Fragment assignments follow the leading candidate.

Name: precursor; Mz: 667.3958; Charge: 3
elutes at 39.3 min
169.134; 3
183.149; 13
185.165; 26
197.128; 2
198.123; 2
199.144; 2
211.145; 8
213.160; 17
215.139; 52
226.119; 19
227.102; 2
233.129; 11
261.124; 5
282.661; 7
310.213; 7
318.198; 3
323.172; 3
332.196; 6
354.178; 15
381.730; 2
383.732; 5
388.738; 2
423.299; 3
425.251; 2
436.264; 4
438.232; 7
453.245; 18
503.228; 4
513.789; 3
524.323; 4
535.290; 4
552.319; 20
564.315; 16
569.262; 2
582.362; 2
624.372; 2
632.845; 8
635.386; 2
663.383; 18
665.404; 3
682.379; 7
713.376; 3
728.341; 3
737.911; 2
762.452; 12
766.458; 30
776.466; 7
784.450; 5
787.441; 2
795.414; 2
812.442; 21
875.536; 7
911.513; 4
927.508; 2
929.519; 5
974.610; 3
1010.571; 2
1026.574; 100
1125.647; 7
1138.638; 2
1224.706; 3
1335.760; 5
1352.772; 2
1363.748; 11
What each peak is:
215.139: y2
766.458: y7
383.732: y7++
929.519: y8
1026.574: y9
513.789: y9++
1125.647: y10
1224.706: y11
1352.772: y12
213.160: b2
310.213: b3
423.299: b4
776.466: b7
875.536: b8
974.610: b9
197.128: y2-H2O
524.323: y5-NH3
185.165: a2
183.149: internal LP-CO
198.123: internal PQ-CO
199.144: internal VV
211.145: internal LP
226.119: internal PQ
233.129: internal PY-CO
261.124: internal PY
354.178: internal PQQ
453.245: internal PQQV
552.319: internal PQQVV
564.315: internal PIPQQ
663.383: internal PIPQQV
713.376: internal PYPQRA
Proposed peptide: VLPIPQQVVPYPQRAVPV 99%
Modified residues: none; Calculated monoisotopic mass: 1999.1619 Da; Precursor mass error: +1.8 ppm; Intensity explained: 74%; Organism: Homo sapiens; Neutral mass: 1999.166 Da

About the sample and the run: Species of origin: Homo sapiens. Experimental condition: material: breast milk. Acquired with HCD fragmentation.